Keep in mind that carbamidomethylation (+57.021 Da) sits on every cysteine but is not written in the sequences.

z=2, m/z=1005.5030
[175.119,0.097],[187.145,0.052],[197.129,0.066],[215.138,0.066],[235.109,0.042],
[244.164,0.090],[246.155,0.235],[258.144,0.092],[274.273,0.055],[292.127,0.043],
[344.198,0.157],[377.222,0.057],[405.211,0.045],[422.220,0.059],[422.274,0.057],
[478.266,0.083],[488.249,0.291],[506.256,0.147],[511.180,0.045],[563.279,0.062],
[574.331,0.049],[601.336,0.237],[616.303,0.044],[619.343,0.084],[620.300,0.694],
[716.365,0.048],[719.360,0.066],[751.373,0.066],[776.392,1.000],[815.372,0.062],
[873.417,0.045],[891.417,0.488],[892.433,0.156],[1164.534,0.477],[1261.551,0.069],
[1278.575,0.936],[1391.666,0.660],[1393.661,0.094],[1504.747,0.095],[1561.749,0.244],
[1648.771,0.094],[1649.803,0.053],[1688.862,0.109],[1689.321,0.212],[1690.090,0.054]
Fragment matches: 175.12 is y1 | 246.16 is y2 | 563.28 is y5 | 620.30 is y6 | 719.36 is y7 | 776.39 is y8 | 891.42 is y9 | 1164.53 is y11 | 1278.58 is y12 | 1391.67 is y13 | 1504.75 is y14 | 1561.75 is y15 | 1648.77 is y16 | 215.14 is b2 | 506.26 is b5 | 619.34 is b6 | 873.42 is y9-H2O | 1261.55 is y12-NH3 | 197.13 is b2-H2O | 344.20 is b3-H2O | 488.25 is b5-H2O | 601.34 is b6-H2O | 187.15 is a2 | 478.27 is a5 | 235.11 is internal FS | 258.14 is internal SGL | 292.13 is internal FSG | 405.21 is internal FSGL
Best candidate: ITFSGLLNCLDGVGSTEAR
Chance of being right: 0.99
Mods: only the fixed ones | Elemental formula: C85H140N24O30S | Calculated monoisotopic mass: 2008.9888 Da | Precursor mass error: +1.3 ppm | Intensity explained: 84% | Bond coverage: 14 of 18 | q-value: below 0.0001

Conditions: Taxonomy: Drosophila melanogaster. Experimental condition: material: flight muscle. For digestion, trypsin was used. The instrument in this experiment was Q Exactive HF; ions were fragmented by HCD.